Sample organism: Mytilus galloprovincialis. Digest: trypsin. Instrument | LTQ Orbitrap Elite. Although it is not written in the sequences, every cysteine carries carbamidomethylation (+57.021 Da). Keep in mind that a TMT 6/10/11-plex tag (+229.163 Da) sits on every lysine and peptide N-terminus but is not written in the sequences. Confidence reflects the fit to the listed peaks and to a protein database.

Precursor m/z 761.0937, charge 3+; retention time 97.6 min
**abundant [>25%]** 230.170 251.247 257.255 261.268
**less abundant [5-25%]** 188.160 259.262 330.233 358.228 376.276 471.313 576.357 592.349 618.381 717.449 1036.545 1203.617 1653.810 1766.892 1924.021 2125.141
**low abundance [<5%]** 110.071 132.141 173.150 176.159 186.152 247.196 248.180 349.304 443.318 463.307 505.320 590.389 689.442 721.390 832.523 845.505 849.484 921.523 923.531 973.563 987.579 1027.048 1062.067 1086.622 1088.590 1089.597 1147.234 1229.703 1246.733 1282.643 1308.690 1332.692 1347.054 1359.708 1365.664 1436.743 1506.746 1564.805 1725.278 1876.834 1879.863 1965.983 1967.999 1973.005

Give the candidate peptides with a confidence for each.
QLFVQQDDKEESK
P(correct): 0.99
Competing matches: none in contention

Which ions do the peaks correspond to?
whole tag at 230.170; a1 at 330.233; b1 at 358.228; y1 at 376.276; a2 at 443.318; y2 at 463.307; b2 at 471.313; a3 at 590.389; y3 at 592.349; b3 at 618.381; b4 at 717.449; y4 at 721.390; b5 at 845.505; b6 at 973.563; b7 at 1088.590; b8 at 1203.617; y7 at 1308.690; y9 at 1564.805; y12 at 1924.021

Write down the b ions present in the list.
b1, b2, b3, b4, b5, b6, b7 and b8.

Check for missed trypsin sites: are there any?
1, located after K9.